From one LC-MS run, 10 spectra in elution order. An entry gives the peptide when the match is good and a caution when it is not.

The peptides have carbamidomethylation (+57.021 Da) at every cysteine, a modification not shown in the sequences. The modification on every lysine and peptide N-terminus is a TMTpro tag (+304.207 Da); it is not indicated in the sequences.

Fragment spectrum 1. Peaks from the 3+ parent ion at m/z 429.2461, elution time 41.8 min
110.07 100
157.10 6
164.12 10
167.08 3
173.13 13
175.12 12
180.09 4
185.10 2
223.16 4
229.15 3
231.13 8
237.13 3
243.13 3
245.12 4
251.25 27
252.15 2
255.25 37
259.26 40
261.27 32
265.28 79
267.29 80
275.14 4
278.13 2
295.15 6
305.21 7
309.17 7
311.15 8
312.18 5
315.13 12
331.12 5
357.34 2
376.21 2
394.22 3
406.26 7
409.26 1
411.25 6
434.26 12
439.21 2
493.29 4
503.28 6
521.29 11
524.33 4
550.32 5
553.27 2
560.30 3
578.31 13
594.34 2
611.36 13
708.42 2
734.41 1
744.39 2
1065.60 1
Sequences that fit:
  ESGPSIVHR [confident, 99%]
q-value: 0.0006
Assignments:
imm. H: 110.07
y1: 175.12
y2-NH3: 295.15
cleaved tag: 305.21
y2: 312.18
y3-NH3: 394.22
a1: 406.26
y3: 411.25
b1: 434.26
a2: 493.29
b2-H2O: 503.28
b2: 521.29
y4: 524.33
a3: 550.32
b3-H2O: 560.30
b3: 578.31
y5-NH3: 594.34
y5: 611.36
y6: 708.42
b5-H2O: 744.39

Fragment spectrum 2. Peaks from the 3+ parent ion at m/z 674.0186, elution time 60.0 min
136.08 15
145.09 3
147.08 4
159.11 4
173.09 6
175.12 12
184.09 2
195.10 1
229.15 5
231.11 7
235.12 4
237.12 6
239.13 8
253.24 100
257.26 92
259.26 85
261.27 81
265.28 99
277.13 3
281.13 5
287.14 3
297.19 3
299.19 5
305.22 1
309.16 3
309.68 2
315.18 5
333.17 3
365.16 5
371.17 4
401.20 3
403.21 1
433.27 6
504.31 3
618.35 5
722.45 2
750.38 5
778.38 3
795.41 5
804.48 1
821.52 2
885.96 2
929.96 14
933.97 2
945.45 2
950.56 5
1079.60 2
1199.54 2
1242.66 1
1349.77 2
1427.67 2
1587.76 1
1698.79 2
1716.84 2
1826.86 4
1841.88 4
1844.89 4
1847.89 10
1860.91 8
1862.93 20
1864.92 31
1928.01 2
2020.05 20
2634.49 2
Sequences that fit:
  QANCYEEVKDR [probable, 90%]
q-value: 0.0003
Assignments:
imm. Y: 136.08
y1: 175.12
b1: 433.27
b2: 504.31
b3: 618.35
y3: 722.45
b4: 778.38
y4-NH3: 804.48
y4: 821.52
y5: 950.56
y6: 1079.60
b7: 1199.54
y7: 1242.66
y10: 1587.76
prec: 2020.05

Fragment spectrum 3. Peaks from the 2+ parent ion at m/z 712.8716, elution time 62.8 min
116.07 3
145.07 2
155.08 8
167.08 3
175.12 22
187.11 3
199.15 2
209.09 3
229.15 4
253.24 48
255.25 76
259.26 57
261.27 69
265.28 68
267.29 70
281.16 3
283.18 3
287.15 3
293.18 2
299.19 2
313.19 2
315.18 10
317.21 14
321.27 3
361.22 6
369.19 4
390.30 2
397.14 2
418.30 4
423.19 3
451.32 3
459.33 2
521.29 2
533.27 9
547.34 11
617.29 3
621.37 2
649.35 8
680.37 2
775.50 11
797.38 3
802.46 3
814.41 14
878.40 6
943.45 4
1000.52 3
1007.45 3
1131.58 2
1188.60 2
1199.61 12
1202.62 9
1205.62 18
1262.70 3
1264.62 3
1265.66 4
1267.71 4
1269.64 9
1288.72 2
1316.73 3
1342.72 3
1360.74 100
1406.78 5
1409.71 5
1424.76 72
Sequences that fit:
  LEPGTM[Oxidation]DSVR [possible, 60%]
  another sequence or form [possible, 40%]
Assignments:
y1: 175.12
y3: 361.22
a1: 390.30
b1: 418.30
b2: 547.34
b5: 802.46
y8-CH4SO: 814.41
y8: 878.40
y9-CH4SO: 943.45
b7-CH4SO: 1000.52
y9: 1007.45

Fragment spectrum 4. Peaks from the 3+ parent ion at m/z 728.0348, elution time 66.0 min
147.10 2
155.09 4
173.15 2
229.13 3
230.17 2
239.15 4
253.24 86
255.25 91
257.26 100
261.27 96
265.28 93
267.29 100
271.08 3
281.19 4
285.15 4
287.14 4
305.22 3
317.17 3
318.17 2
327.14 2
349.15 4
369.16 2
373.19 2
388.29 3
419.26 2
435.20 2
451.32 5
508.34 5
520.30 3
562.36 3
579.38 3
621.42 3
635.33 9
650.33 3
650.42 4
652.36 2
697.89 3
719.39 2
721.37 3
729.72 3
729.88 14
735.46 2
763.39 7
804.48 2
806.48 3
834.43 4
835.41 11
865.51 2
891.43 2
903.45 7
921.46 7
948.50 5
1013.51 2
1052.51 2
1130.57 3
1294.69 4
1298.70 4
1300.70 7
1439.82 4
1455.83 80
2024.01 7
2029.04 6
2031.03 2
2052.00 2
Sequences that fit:
  NTDQASMPDNT[Dehydrated]AAQK [unlikely, 35%]
  NTDQASMPD[Dehydrated]NTAAQK [unlikely, 5%]
  another sequence or form [possible, 60%]
Positional isomers that this scan does not fully resolve.
Assignments under the best match:
cleaved tag: 305.22
b1: 419.26
y1: 451.32
b2: 520.30
y2-NH3: 562.36
y2: 579.38
b3: 635.33
y3: 650.42
b4: 763.39
y5: 804.48
b5: 834.43
b6-H2O: 903.45
b6: 921.46
b7: 1052.51

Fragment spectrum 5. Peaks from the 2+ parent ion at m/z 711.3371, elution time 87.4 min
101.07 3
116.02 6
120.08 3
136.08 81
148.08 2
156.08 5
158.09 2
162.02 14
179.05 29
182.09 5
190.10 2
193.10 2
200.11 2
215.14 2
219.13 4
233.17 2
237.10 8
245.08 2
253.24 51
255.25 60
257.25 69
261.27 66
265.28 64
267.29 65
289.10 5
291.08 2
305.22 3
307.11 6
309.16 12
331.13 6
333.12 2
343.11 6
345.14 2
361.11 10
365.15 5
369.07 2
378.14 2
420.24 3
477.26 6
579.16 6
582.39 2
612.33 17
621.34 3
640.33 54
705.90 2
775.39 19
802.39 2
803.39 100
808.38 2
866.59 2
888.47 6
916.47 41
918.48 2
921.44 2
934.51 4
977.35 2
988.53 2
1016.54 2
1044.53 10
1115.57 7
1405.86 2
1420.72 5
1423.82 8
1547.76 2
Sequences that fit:
  DGYYIQAQC [confident, 99%]
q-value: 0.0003
Assignments:
imm. Y: 136.08
y1: 179.05
y2-H2O: 289.10
y2: 307.11
y3-NH3: 361.11
y3: 378.14
b1: 420.24
b2: 477.26
a3: 612.33
b3: 640.33
a4: 775.39
b4: 803.39
a5: 888.47
b5: 916.47
a6: 1016.54
b6: 1044.53
b7: 1115.57

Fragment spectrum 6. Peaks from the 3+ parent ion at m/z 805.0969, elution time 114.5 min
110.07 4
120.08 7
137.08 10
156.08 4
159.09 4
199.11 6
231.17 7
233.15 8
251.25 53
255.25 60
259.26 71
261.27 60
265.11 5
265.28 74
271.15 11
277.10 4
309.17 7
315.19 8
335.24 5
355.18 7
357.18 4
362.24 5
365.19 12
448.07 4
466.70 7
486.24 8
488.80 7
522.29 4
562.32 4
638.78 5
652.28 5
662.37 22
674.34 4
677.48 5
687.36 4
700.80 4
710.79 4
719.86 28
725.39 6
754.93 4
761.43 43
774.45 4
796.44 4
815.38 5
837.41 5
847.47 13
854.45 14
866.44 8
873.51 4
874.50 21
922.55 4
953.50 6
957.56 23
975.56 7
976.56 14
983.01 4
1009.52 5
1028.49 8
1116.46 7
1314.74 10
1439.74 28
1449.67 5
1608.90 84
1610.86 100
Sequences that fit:
  EEVVITPPYQVENCK [likely, 75%]
  another sequence or form [unlikely, 25%]
Assignments:
b3: 662.37
y9^2: 719.86
y3: 725.39
b4: 761.43
y4-NH3: 837.41
y4: 854.45
b5: 874.50
y5: 953.50
b6-H2O: 957.56
b6: 975.56
b9-H2O: 1314.74

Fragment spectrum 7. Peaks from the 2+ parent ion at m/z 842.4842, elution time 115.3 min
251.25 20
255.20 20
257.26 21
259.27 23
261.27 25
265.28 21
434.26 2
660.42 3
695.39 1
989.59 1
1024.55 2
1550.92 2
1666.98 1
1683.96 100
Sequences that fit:
  ELLTLDEKD [probable, 90%]
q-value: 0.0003
Assignments:
b1: 434.26
b3: 660.42
y3: 695.39
y6: 1024.55
b8: 1550.92
prec: 1683.96

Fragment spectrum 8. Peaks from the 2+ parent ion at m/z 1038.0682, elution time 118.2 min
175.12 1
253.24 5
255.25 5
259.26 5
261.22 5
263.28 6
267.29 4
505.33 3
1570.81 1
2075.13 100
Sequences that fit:
  SIPGPGSLEVSGTDSIVR [possible, 60%]
  another sequence or form [possible, 40%]
Assignments:
y1: 175.12
b2: 505.33
y16: 1570.81
prec: 2075.13

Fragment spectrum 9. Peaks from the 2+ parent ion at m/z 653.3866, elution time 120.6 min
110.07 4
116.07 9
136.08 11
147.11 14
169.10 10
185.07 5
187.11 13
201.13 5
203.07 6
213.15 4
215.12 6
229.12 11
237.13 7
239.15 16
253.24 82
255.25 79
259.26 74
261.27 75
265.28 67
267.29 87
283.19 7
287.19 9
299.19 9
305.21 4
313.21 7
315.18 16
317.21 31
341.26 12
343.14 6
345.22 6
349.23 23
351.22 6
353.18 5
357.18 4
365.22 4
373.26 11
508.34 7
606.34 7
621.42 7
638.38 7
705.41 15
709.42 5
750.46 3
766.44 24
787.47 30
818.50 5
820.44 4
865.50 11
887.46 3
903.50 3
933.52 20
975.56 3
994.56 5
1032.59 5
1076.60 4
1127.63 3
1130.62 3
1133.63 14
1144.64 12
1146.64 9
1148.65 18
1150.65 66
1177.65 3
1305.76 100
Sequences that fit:
  VDSVLDVVR [likely, 75%]
  another sequence or form [unlikely, 25%]
Assignments:
cleaved tag: 305.21
y3: 373.26
b3: 606.34
b4: 705.41
y7: 787.47
b5: 818.50
b6: 933.52
b7: 1032.59
prec: 1305.76

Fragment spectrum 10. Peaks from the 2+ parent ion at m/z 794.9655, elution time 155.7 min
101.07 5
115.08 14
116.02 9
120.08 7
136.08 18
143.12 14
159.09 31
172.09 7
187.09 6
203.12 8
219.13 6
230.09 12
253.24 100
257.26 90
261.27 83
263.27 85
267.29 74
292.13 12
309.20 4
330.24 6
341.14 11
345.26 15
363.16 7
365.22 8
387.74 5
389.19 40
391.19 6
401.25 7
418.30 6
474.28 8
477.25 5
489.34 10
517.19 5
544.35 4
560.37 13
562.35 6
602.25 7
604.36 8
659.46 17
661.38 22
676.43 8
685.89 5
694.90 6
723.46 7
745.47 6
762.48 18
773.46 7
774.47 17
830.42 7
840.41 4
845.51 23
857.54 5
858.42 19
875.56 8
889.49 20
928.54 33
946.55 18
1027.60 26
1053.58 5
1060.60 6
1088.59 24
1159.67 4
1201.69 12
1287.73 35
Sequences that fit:
  LAAVDATVNQVLA [confident, 99%]
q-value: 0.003
Assignments:
b1: 418.30
b2: 489.34
b3: 560.37
b5: 774.47
b6: 845.51
b7-H2O: 928.54
b7: 946.55
b8-H2O: 1027.60
b9: 1159.67
b10: 1287.73

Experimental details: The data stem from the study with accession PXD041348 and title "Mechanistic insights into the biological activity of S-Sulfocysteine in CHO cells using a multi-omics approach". Species sampled: Cricetulus griseus. Cell pellets lysed in RIPA, reduced/alkylated, on-bead trypsin digestion (KingFisher), TMTpro 16plex labeling, mixed, high-pH reversed-phase fractionation; nanoLC on Aurora C18 column with timsTOF Pro in DDA-PASEF positive mode. Conditions of this sample: run type: fraction series; strain: CHO-K1 GS; material: cells; extract: tryptic peptides, high pH reversed-phase fraction; fraction: fraction 2. The protease here was trypsin. MS used: timsTOF Pro.